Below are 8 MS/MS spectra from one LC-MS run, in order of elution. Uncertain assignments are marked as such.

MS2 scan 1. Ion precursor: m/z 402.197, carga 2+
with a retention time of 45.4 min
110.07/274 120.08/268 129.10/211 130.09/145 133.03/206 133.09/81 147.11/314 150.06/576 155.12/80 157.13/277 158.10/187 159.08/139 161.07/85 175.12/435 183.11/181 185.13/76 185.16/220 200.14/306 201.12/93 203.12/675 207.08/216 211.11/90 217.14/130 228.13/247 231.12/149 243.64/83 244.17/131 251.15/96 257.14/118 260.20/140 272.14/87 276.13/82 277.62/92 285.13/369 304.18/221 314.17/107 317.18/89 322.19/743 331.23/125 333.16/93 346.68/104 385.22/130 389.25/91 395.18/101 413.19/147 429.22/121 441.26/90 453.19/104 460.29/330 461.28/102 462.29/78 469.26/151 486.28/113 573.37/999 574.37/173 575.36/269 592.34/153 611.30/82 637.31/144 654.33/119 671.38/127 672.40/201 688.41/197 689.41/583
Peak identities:
* 150.06 = y1+
* 207.08 = y2+
* 185.13 = b2+
* 322.19 = b3+
* 469.26 = b4+
* 654.33 = b6+
* 304.18 = b3-H2O+
* 637.31 = b6-NH3+
* 157.13 = a2+
* 441.26 = a4+
* 333.16 = internal FQG
* 413.19 = internal HFQ
* 110.07 = imm H
* 120.08 = imm F
Ranking:
1) AIHFQGM | 0.95
Theoretical neutral mass: 802.3796 Da
Precursor neutral mass: 802.379 Da
Cleavage: one end was not made by the enzyme
Residues the ladder does not order: A1-I2

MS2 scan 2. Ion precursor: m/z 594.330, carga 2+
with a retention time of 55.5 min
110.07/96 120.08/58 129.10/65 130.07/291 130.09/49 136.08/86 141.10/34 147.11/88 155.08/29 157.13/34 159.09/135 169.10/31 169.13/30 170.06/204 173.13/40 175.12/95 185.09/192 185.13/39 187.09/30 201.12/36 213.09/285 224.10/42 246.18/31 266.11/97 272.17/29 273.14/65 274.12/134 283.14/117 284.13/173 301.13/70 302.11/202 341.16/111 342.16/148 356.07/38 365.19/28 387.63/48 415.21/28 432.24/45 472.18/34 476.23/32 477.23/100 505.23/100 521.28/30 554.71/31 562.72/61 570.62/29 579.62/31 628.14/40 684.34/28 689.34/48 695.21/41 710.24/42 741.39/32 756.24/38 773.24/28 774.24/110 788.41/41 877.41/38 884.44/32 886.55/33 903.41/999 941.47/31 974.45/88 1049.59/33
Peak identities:
* 147.11 = y1+
* 246.18 = y2+
* 1049.59 = y9+
* 301.13 = b2+
* 741.39 = b6+
* 941.47 = b8+
* 129.10 = y1-H2O+
* 130.09 = y1-NH3+
* 273.14 = a2+
* 110.07 = imm H
* 136.08 = imm Y
Ranking:
1) HYVDILAEVK picked at isotope +1 | 0.70
Precursor neutral mass: 1186.645 Da (M+1 peak)

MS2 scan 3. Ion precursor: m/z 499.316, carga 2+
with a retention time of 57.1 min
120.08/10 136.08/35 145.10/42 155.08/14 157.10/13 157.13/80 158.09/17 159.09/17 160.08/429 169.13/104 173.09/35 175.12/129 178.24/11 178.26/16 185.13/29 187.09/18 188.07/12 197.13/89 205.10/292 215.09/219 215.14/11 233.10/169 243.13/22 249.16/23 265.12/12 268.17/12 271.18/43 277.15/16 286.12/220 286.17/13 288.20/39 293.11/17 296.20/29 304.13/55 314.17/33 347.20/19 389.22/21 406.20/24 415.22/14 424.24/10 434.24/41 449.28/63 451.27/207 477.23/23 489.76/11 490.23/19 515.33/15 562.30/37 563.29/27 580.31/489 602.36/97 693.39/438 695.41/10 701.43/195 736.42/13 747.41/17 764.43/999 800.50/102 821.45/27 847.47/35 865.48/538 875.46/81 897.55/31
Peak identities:
* 175.12 = y1+
* 288.20 = y2+
* 515.33 = y4+
* 602.36 = y5+
* 701.43 = y6+
* 800.50 = y7+
* 897.55 = y8+
* 449.28 = y8++
* 197.13 = b2+
* 296.20 = b3+
* 158.09 = y1-NH3+
* 271.18 = y2-NH3+
* 169.13 = a2+
Ranking:
1) VPVVSLNIR picked at isotope +1 | 0.99
Theoretical neutral mass: 995.6128 Da
Precursor neutral mass: 996.617 Da (M+1 peak)
Residues the ladder does not order: L6-N7

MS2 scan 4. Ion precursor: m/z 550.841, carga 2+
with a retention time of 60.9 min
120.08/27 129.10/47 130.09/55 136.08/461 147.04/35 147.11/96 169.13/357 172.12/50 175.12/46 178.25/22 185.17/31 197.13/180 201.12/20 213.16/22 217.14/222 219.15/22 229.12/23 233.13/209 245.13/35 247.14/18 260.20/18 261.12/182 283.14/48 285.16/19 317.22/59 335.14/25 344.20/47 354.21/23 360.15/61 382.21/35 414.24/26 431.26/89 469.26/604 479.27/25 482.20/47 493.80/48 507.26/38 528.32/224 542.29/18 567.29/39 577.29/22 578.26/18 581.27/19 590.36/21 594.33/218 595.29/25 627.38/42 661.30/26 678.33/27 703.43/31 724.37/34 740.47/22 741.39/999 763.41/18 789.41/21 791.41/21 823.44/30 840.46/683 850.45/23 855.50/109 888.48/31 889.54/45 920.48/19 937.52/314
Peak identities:
* 147.11 = y1+
* 590.36 = y6+
* 703.43 = y7+
* 889.54 = y9+
* 493.80 = y10++
* 129.10 = y1-H2O+
* 130.09 = y1-NH3+
Ranking:
1) IPSVLASVSVK picked at isotope +1 | 0.55
Precursor neutral mass: 1099.667 Da (M+1 peak)

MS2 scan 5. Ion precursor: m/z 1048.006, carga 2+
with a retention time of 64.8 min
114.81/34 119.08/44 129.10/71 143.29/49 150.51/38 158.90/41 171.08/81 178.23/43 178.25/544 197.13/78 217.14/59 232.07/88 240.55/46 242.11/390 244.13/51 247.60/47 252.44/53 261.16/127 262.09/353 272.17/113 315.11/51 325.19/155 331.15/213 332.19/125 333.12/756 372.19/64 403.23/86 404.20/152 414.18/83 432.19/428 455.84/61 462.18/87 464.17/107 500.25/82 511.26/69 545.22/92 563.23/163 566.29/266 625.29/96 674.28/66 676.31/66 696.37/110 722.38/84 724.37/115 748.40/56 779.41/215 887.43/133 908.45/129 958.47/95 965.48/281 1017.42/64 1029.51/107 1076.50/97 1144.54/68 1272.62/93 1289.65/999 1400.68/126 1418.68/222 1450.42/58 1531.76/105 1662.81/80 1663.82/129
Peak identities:
* 261.16 = y2+
* 332.19 = y3+
* 403.23 = y4+
* 566.29 = y5+
* 722.38 = y7+
* 779.41 = y8+
* 908.45 = y9+
* 965.48 = y10+
* 1289.65 = y13+
* 1418.68 = y14+
* 1531.76 = y15+
* 1662.81 = y16+
* 262.09 = b2+
* 333.12 = b3+
* 432.19 = b4+
* 563.23 = b5+
* 676.31 = b6+
* 129.10 = y1-H2O+
* 244.13 = y2-NH3+
* 1076.50 = y11-NH3+
* 1272.62 = y13-NH3+
* 1400.68 = y14-H2O+
* 315.11 = b3-H2O+
* 414.18 = b4-H2O+
* 545.22 = b5-H2O+
* 404.20 = a4+
* 197.13 = internal PV
* 232.07 = internal C[Carbamidomethyl]A
* 325.19 = internal PVQ
* 331.15 = internal C[Carbamidomethyl]AV
* 1663.82 = y16+ isotope
Ranking:
1) TC[Carbamidomethyl]AVMLEPVQGEGGVYAANK picked at isotope +1 | 0.99
Theoretical neutral mass: 2092.9922 Da
Precursor neutral mass: 2093.997 Da (M+1 peak)
Residues the ladder does not order: T1-C2, P8-Q10, G14-V15, N19-K20

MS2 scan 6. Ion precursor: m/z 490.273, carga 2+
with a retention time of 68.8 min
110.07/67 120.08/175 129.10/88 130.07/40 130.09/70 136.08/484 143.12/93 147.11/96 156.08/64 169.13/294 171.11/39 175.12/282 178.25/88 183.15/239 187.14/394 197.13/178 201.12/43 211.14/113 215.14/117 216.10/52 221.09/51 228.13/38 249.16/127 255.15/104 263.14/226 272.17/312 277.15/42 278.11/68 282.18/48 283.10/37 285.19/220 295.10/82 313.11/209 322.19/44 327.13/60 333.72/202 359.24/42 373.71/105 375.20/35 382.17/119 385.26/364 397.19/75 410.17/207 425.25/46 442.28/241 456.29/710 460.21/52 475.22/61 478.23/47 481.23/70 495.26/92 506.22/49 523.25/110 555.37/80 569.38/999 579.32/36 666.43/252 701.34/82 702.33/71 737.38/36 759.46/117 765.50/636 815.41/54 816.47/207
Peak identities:
* 175.12 = y1+
* 442.28 = y4+
* 555.37 = y5+
* 759.46 = y7+
* 816.47 = y8+
* 221.09 = b2+
* 278.11 = b3+
* 425.25 = y4-NH3+
* 120.08 = imm F
* 136.08 = imm Y
Ranking:
1) YGGFIPGLR | 0.85
Theoretical neutral mass: 978.5287 Da
Precursor neutral mass: 978.531 Da
Residues the ladder does not order: P6-L8

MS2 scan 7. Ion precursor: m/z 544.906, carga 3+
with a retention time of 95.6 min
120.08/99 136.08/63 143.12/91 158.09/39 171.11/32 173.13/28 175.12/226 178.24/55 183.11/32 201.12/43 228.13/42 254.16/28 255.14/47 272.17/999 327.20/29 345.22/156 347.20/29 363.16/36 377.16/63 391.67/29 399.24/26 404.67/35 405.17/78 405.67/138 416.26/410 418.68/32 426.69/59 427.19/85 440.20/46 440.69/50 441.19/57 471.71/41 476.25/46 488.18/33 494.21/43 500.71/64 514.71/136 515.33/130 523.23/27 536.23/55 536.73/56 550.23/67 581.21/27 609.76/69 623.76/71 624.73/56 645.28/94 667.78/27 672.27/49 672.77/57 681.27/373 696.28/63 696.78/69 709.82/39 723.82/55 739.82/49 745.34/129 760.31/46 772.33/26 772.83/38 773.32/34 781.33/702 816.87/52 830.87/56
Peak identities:
* 175.12 = y1+
* 272.17 = y2+
* 550.23 = y9++
* 623.76 = y10++
* 681.27 = y11++
* 760.31 = y13++
* 201.12 = b2+
* 158.09 = y1-NH3+
* 254.16 = y2-H2O+
* 255.14 = y2-NH3+
* 672.27 = y11-H2O++
* 672.77 = y11-NH3++
* 183.11 = b2-H2O+
* 173.13 = a2+
* 120.08 = imm F
Ranking:
1) LSADFVMPEAFDPR and a calcium ion in place of two protons (+37.947 Da), position not fixed by the fragments | 0.90
Precursor neutral mass: 1631.696 Da

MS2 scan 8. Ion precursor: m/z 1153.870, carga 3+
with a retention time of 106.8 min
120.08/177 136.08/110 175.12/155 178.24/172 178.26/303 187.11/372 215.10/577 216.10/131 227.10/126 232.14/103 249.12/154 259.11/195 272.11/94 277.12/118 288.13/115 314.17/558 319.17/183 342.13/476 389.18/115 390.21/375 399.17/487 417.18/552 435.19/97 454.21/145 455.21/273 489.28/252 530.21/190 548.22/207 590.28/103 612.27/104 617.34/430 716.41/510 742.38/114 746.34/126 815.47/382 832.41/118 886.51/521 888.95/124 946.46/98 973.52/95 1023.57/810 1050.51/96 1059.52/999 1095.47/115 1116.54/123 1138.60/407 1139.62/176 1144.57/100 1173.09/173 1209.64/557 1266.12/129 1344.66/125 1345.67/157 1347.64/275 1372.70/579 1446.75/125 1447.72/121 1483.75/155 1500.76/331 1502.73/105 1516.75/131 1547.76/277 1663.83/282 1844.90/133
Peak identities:
* 175.12 = y1+
* 232.14 = y2+
* 319.17 = y3+
* 390.21 = y4+
* 489.28 = y5+
* 617.34 = y6+
* 716.41 = y7+
* 815.47 = y8+
* 886.51 = y9+
* 1023.57 = y10+
* 1138.60 = y11+
* 1209.64 = y12+
* 1372.70 = y13+
* 1500.76 = y14+
* 1663.83 = y15+
* 832.41 = y15++
* 888.95 = y16++
* 946.46 = y17++
* 1059.52 = y19++
* 1144.57 = y21++
* 1173.09 = y22++
* 1266.12 = y24++
* 277.12 = b2+
* 435.19 = b4+
* 1483.75 = y14-NH3+
* 742.38 = y14-NH3++
* 1050.51 = y19-H2O++
* 259.11 = b2-H2O+
* 417.18 = b4-H2O+
* 548.22 = b5-H2O+
* 249.12 = a2+
* 216.10 = internal NT
* 227.10 = internal PE
* 342.13 = internal PED
* 455.21 = internal LPED
* 746.34 = internal PEDLYQ
* 120.08 = imm F
* 136.08 = imm Y
Ranking:
1) EFGTMFNTGEGGLPEDLYQYADHAVVQVASGR picked at isotope +1 | 0.80
2) EFGTMFN[Deamidated]TGEGGLPEDLYQYADHAVVQVASGR | 0.15
Precursor neutral mass: 3458.588 Da (M+1 peak)

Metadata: The biological source of the sample is Moorella thermoacetica ATCC 39073. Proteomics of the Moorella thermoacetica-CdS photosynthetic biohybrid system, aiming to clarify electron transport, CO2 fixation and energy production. Experimental condition: strain: ATCC 39073. Proteolytic enzyme: trypsin. Measured on Orbitrap Fusion Lumos (HCD).